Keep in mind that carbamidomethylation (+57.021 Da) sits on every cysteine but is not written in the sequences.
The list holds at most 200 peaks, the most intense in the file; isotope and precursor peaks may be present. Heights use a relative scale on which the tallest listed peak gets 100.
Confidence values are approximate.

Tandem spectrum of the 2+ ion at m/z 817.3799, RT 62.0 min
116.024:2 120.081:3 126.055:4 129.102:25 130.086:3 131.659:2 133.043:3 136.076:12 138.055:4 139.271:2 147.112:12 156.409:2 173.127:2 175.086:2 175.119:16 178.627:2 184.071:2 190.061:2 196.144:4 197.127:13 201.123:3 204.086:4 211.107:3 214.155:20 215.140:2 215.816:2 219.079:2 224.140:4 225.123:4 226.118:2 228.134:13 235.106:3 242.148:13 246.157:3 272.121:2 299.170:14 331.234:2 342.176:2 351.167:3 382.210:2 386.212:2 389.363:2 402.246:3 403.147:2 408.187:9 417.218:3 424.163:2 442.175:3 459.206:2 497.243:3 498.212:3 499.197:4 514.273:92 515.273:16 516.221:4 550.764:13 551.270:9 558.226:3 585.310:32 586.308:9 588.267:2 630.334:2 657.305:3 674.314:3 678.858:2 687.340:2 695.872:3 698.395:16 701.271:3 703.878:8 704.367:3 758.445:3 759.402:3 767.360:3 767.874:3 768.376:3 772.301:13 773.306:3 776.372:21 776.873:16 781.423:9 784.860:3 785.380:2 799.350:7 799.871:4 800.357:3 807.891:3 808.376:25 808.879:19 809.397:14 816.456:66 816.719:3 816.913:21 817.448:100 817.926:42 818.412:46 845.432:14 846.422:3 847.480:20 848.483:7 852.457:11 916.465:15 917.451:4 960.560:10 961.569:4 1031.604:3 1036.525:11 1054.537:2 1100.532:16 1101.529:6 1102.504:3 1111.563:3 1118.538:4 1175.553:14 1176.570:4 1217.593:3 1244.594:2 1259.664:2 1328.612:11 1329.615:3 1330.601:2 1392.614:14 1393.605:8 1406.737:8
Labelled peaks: imm(C(cam)) at 133.043, y1 at 175.119, a2 at 214.155, int. AM(ox) at 219.079, b2-H2O at 224.140, b2-NH3 at 225.123, int. APG at 226.118, b2 at 242.148, y2 at 246.157, b3 at 299.170, y4 at 417.218, b4-NH3 at 442.175, b4 at 459.206, y5-NH3 at 497.243, b5-H2O at 498.212, b5-NH3 at 499.197, y5 at 514.273, y5 M+1 at 515.273, b5 at 516.221, y6 at 585.310, y6 M+1 at 586.308, y7 at 698.395, b6-NH3 at 701.271, b7-NH3 at 772.301, b7-NH3 M+1 at 773.306, p-CH4SO 2+ at 785.380, p-H2O 2+ at 808.376, p-H2O 2+ M+1 at 808.879, y8 at 845.432, y9 at 916.465, y10-CH4SO at 1054.537, y11-CH4SO at 1111.563, y10 at 1118.538, y11 at 1175.553, y13-CH4SO at 1328.612, y13-CH4SO M+1 at 1329.615, y13 at 1392.614
Top hit: QLGCGW(ox)AM(ox)LAPGNAR
Estimated confidence: 0.90
Not ruled out: nothing close
Elemental formula: C68H108N22O21S2
Share of listed intensity explained: 37%
Bonds covered: 12 of 14
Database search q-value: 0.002
Protein match: Scavenger receptor cysteine-rich domain-containing protein DMBT1 (DMBT1, Q9UGM3)

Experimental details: Enzymatic digestion was performed using trypsin.